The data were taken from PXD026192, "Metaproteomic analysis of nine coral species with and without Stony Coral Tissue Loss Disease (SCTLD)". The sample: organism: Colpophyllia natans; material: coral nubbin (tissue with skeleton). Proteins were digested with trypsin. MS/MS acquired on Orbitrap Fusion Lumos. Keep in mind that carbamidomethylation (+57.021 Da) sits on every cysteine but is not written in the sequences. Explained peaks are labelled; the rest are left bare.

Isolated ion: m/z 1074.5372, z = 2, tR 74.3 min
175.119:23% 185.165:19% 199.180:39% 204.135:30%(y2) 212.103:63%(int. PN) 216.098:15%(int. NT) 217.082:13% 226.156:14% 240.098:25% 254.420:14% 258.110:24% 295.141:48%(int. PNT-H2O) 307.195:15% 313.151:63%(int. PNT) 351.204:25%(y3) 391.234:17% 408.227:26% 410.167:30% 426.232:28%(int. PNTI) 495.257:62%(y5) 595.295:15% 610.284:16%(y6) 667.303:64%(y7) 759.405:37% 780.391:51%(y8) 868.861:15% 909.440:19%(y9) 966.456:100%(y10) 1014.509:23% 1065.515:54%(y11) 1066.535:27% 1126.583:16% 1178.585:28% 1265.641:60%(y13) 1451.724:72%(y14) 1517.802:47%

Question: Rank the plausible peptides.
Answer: GVDPNTIWSLVGELGDGSFGK
Est. probability: 0.99

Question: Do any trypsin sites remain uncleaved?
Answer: Zero.

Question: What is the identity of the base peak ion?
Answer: Peak m/z 966.456 -> y10: the last 10 residues (GELGDGSFGK), charge 1+.

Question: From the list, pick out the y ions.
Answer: y2, y3, y5, y6, y7, y8, y9, y10, y11, y13 and y14.